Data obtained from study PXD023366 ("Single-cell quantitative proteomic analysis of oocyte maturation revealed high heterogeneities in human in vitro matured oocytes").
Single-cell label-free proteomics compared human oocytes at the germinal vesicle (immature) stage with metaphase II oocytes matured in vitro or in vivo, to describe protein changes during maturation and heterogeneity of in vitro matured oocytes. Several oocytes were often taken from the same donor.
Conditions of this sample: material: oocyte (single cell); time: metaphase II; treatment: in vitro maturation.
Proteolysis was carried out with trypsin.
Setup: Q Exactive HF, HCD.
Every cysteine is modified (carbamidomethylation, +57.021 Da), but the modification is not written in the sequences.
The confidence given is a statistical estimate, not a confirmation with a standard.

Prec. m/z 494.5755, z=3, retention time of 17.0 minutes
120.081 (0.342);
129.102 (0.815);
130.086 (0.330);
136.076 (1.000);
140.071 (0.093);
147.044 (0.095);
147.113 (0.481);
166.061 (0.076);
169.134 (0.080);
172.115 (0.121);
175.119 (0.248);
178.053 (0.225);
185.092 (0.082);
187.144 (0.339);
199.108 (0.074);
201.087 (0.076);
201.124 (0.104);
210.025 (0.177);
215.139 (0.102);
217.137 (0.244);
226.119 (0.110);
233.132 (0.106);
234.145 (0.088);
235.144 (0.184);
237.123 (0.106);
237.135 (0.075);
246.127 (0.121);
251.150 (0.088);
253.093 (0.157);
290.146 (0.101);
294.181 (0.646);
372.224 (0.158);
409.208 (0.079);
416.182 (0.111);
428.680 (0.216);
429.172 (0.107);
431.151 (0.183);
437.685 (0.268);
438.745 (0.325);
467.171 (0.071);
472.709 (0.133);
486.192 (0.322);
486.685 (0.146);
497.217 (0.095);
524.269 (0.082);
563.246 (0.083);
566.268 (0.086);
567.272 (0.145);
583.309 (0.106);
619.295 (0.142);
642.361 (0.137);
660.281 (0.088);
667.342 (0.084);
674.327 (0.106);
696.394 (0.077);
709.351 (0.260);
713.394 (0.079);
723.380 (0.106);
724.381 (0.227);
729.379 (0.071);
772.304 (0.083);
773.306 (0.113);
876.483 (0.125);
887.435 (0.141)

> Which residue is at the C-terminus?
That is lysine (K).

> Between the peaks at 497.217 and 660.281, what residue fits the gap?
Measured gap 163.064 versus residue mass 163.063: a match to tyrosine (Y).

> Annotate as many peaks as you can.
136.08 imm Y, 129.10 y(1)-H2O, 294.18 y(2), 147.11 y(1), 120.08 imm F, 130.09 y(1)-NH3, 709.35 y(6), 217.14 a(2), 619.30 y(10)++, 497.22 b(4), 660.28 b(5), 409.21 y(3)

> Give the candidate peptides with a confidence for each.
MLHDYIGDKDFK
Chance of being right: 0.99
Lower-ranked matches: none